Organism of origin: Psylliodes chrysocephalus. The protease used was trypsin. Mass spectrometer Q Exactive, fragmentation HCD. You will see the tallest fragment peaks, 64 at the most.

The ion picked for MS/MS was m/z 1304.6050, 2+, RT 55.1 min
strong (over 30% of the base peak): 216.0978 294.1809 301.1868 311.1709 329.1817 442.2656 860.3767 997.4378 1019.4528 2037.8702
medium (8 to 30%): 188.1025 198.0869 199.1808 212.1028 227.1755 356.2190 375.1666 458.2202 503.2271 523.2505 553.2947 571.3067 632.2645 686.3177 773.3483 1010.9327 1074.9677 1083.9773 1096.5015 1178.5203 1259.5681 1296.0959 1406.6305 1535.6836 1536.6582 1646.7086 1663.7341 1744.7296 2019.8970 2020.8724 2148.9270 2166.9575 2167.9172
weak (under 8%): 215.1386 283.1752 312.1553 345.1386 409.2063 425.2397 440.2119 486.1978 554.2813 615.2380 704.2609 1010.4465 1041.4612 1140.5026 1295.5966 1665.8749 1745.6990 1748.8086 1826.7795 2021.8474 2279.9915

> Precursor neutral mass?
Applying (m/z − 1.00728) × 2 yields 2607.195 Da.

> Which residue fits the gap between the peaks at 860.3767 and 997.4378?
Between the peaks lies a gap of 137.0611, matching histidine (H), for which the residue mass is 137.0589.

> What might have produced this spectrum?
- NTLIEPNYQEFYVHSSYNDFK	0.99

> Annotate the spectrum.
188.1025 (a2); 198.0869 (b2-H2O); 199.1808 (int(LI-CO)); 212.1028 (int(PN)); 215.1386 (int(TL)); 216.0978 (b2); 227.1755 (int(LI)); 294.1809 (y2); 301.1868 (a3); 311.1709 (b3-H2O); 312.1553 (b3-NH3); 329.1817 (b3); 356.2190 (int(LIE)); 375.1666 (int(PNY)); 409.2063 (y3); 425.2397 (b4-NH3); 442.2656 (b4); 503.2271 (int(PNYQ)); 523.2505 (y4); 553.2947 (b5-H2O); 554.2813 (b5-NH3); 571.3067 (b5); 632.2645 (int(PNYQE)); 686.3177 (y5); 773.3483 (y6); 860.3767 (y7); 997.4378 (y8); 1010.4465 (y16-H2O++); 1010.9327 (y16-NH3++); 1019.4528 (y16++); 1074.9677 (y17-H2O++); 1083.9773 (y17++); 1096.5015 (y9); 1140.5026 (y18++); 1259.5681 (y10); 1295.5966 (precursor-H2O++); 1296.0959 (precursor-NH3++); 1406.6305 (y11); 1535.6836 (y12); 1646.7086 (y13-NH3); 1663.7341 (y13); 1748.8086 (b14); 1826.7795 (y14); 2019.8970 (y16-H2O); 2020.8724 (y16-NH3); 2037.8702 (y16); 2148.9270 (y17-H2O); 2166.9575 (y17); 2279.9915 (y18)

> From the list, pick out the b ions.
b2, b3, b4, b5 and b14.

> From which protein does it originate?
NADH dehydrogenase [ubiquinone] 1 alpha subcomplex subunit 13 (PSYICH_LOCUS1500, A0A9P0CHZ6), residues 122 to 142.

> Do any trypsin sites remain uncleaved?
No missed cleavages.

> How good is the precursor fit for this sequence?
Taking 1304.6032 as the calculated m/z, the error equals +1.4 ppm.